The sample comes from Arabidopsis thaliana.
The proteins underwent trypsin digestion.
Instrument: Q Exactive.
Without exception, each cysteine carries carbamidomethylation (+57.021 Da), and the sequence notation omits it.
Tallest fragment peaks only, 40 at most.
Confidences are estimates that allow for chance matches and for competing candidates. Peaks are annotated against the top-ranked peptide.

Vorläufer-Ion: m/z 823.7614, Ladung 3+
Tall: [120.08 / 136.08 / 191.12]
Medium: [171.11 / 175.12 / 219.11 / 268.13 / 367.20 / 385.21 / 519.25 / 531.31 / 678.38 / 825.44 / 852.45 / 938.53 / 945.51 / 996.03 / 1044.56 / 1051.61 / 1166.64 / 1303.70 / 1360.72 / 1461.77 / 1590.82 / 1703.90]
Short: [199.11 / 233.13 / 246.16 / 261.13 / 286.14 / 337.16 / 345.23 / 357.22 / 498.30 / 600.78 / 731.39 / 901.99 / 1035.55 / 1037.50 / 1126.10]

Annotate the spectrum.
y1 175.12, y2 246.16, y3 345.23, y4 531.31, y5 678.38, y6 825.44, y7 938.53, y8 1051.61, y9 1166.64, y10 1303.70, y11 1360.72, y12 1461.77, y12²⁺ 731.39, y13 1590.82, y14 1703.90, y14²⁺ 852.45, y15²⁺ 901.99, y16²⁺ 945.51, y17²⁺ 996.03, y18²⁺ 1044.56, y19²⁺ 1126.10, b2 219.11, y18-H2O²⁺ 1035.55, a2 191.12, internal VA 171.11, internal PT 199.11, internal YP-CO 233.13, internal YP 261.13, internal PTS-H2O 268.13, internal PTS 286.14, internal PTSV 385.21, internal PTSVL 498.30, Imm-F 120.08, Imm-Y 136.08

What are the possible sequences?
AFYPTSVLETGHDILFFWVAR [near certain]

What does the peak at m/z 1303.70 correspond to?
That peak, m/z 1303.70, is y10: the last 10 residues (HDILFFWVAR), charge 1+.

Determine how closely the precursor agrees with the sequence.
m/z calculated: 823.7582. Resulting error: +3.8 ppm.

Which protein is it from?
Valine--tRNA ligase, mitochondrial 1 (TWN2, P93736), residues 645 to 665; the same sequence is also encoded elsewhere (other genes: 4).